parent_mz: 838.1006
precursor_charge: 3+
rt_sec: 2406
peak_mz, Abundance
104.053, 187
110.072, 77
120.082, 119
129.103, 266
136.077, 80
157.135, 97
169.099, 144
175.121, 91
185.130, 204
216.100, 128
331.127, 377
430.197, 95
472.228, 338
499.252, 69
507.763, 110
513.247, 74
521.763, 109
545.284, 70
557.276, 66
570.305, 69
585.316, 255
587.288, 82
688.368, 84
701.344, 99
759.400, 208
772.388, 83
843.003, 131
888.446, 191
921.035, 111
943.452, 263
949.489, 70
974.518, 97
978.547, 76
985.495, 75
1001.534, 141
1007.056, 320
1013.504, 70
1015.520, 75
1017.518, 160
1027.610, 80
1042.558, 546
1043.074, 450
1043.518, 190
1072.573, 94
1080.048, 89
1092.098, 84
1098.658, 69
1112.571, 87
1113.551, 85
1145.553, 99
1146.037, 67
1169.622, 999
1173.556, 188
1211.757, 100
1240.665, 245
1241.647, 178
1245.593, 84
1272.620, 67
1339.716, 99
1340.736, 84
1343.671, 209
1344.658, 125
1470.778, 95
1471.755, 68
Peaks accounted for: 175.12 -> y1 +R, 688.37 -> y6, 759.40 -> y7 +A, 888.45 -> y8 +E, 1001.53 -> y9 +L, 1072.57 -> y10 +A, 1169.62 -> y11 +P, 585.32 -> y11^2+, 1240.67 -> y12 +A, 1339.72 -> y13 +V, 1470.78 -> y14 +M, 570.31 -> b6, 701.34 -> b7 +M, 772.39 -> b8 +A, 943.45 -> b10 +NG, 472.23 -> b10^2+, 521.76 -> b11^2+ +V, 1173.56 -> b12 +M, 587.29 -> b12^2+, 1272.62 -> b13 +V, 1343.67 -> b14 +A, 513.25 -> b11-17^2+, 157.14 -> internal AL-28, 169.10 -> internal AP, 185.13 -> internal AL, 104.05 -> imm. M
Proposed sequence: GRDAAVMANGVMVAPALEAAEELAR, probability 99%
Chemical formula: C105H178N32O35S2; Error: +9.0 ppm; Matched intensity: 48%; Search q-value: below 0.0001; Species: Acididesulfobacillus acetoxydans; Order not fixed by the main ion series: G1-V6, N9-G10, A20-A24

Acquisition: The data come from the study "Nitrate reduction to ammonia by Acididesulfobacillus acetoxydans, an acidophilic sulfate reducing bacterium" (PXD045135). The sample under study is from Acididesulfobacillus acetoxydans. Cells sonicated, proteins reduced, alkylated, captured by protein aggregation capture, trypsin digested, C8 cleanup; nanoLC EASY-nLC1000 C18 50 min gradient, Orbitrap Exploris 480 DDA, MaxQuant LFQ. Sample details: strain: DSM 29876; material: cells; medium: anoxic basal medium with glycerol and yeast extract; time: mid-exponential phase; treatment: sulfate as electron acceptor (20 mM sulfate). Digestion: trypsin. Acquisition: HCD on Orbitrap Exploris 480.